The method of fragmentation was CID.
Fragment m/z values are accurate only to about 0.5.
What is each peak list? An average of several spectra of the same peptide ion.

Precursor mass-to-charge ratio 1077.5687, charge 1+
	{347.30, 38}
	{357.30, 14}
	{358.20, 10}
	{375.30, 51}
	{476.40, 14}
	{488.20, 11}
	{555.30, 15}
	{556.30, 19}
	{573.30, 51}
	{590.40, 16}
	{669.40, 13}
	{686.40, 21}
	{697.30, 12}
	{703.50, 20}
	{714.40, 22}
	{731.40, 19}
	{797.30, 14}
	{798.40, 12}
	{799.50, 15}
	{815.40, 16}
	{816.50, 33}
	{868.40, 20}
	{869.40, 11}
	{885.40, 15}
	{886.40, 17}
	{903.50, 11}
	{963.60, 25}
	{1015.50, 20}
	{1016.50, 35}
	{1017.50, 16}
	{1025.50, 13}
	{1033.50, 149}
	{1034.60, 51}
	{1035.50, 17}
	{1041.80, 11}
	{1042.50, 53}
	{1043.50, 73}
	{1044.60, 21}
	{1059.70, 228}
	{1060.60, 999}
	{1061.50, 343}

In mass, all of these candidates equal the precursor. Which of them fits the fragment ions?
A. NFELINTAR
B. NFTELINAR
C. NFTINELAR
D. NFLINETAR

(D)

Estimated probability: 99%
Peak identities: 816.50 is y7, 963.60 is y8, 347.30 is a3, 1059.70 is precursor-H2O, 1060.60 is precursor-NH3